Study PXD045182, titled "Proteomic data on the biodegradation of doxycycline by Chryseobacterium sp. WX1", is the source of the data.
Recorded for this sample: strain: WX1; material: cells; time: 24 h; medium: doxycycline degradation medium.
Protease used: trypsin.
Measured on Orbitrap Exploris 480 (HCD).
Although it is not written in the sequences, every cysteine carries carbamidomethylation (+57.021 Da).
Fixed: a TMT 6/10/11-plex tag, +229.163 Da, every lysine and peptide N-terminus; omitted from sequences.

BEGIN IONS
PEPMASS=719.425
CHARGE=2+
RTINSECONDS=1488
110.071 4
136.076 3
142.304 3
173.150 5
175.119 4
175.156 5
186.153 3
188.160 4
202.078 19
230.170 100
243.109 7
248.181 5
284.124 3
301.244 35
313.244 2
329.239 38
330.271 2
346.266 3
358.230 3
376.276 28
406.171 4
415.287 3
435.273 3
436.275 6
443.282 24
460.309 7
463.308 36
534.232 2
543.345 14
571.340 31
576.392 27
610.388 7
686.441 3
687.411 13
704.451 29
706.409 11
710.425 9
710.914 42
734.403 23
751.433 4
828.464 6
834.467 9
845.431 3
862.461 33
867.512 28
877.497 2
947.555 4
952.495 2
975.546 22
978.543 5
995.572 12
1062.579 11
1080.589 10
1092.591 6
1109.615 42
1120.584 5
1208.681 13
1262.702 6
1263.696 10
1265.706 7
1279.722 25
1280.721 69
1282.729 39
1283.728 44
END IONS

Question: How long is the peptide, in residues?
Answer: It has 8 residues.

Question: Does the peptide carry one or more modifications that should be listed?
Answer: Negative.

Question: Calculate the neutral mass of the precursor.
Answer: Take the m/z, subtract 1.00728, multiply what remains by 2, and you get 1436.835 Da.

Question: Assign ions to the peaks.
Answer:
136.08	imm. Y
230.17	tag ion
243.11	int NQ
301.24	a1
329.24	b1
376.28	y1
406.17	int NQY
415.29	a2
443.28	b2
463.31	y2
534.23	int NQYQ
543.35	a3
571.34	b3
576.39	y3
686.44	y4-H2O
704.45	y4
706.41	a4
710.43	precursor-H2O++
710.91	precursor-NH3++
734.40	b4
834.47	a5
845.43	b5-NH3
862.46	b5
867.51	y5
947.56	a6
975.55	b6
978.54	y6-NH3
995.57	y6
1062.58	b7
1092.59	y7-NH3
1109.62	y7

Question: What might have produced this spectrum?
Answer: VNQYQLSK
Confidence: 99%
Other possibilities: -

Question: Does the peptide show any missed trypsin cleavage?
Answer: No missed sites.